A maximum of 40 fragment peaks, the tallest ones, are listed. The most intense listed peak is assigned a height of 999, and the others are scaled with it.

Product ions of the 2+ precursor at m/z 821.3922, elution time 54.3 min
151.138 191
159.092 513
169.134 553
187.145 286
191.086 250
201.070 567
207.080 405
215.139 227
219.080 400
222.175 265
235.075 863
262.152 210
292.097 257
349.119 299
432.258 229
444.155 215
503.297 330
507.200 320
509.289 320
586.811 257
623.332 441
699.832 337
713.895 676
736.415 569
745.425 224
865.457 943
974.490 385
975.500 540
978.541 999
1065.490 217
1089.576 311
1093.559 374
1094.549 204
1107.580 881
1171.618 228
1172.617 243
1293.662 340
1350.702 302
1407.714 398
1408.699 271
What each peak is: y1 +K(+4.03) at 151.138, y2 +A at 222.175, y5 +GTE at 509.289, y6 +N at 623.332, y7 +L at 736.415, y8 +E at 865.457, y9 +L at 978.541, y10 +E at 1107.580, y11 +W at 1293.662, y13 +GG at 1407.714, b2 +M(+15.99)S at 235.075, b3 +G at 292.097, b4 +G at 349.119, y10-H2O at 1089.576, a2 at 207.080, W immonium at 159.092
Proposed sequence: M(+15.99)SGGWELELNGTEAK(+4.03), probability 0.99
PTMs: oxidation on M1 and a SILAC label on K15
Bond coverage: 11 of 14
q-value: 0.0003
Protein: Complement component 1 Q subcomponent-binding protein, mitochondrial (C1QBP, Q07021)
Residues: 105-119

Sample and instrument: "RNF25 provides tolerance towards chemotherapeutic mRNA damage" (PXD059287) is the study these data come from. Organism: Homo sapiens. Conditions of this sample: strain: HAP1; material: cells; dose: 5 µM; time: 4 hours; extract: diGly (ubiquitin remnant) peptide enrichment. Digested with trypsin. Recorded with HCD fragmentation (instrument: Q Exactive Plus).